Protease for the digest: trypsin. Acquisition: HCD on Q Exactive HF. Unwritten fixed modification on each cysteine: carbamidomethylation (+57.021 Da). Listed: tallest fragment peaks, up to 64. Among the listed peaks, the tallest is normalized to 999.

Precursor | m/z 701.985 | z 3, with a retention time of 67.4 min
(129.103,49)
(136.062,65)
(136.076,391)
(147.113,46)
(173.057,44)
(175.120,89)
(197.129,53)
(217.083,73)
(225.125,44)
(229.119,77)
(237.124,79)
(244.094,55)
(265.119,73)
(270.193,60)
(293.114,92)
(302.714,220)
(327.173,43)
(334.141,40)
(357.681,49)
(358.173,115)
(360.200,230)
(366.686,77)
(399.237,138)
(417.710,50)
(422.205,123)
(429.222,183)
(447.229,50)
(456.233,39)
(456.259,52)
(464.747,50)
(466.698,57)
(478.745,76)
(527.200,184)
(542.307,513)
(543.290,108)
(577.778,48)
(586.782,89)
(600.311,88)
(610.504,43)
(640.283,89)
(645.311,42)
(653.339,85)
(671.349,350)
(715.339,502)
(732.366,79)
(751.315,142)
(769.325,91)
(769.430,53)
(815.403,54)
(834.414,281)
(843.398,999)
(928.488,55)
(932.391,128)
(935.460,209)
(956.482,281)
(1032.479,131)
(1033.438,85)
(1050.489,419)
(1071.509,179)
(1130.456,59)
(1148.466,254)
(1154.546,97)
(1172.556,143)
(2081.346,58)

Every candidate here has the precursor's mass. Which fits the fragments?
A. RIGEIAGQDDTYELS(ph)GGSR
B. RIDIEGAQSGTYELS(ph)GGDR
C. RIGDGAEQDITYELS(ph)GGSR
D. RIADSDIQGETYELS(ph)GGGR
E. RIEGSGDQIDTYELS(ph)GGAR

E: RIEGSGDQIDTYELS(ph)GGAR. The counts of b and y ions that match are 3 for A, 2 for B, 2 for C, 7 for D and 23 for E.

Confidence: 0.99
Fragment ions:
* 136.076 = immonium Y
* 173.057 = int. GD
* 175.120 = y1
* 217.083 = int. DT
* 229.119 = int. ID
* 237.124 = int. TY-CO
* 244.094 = int. DQ
* 265.119 = int. TY
* 270.193 = b2
* 293.114 = int. YE
* 358.173 = b7++
* 360.200 = y4
* 399.237 = b3
* 417.710 = y8-H3PO4++
* 422.205 = b8++
* 429.222 = y5-H3PO4
* 456.259 = b4
* 466.698 = y8++
* 478.745 = b9++
* 527.200 = y5
* 542.307 = y6-H3PO4
* 543.290 = b5
* 577.778 = b11-H2O++
* 586.782 = b11++
* 600.311 = b6
* 640.283 = y6
* 671.349 = y7-H3PO4
* 715.339 = b7
* 751.315 = y7-H2O
* 769.325 = y7
* 815.403 = a8
* 834.414 = y8-H3PO4
* 843.398 = b8
* 928.488 = a9
* 932.391 = y8
* 935.460 = y9-H3PO4
* 956.482 = b9
* 1033.438 = y9
* 1050.489 = y10-H3PO4
* 1071.509 = b10
* 1130.456 = y10-H2O
* 1148.466 = y10
* 1154.546 = b11-H2O
* 1172.556 = b11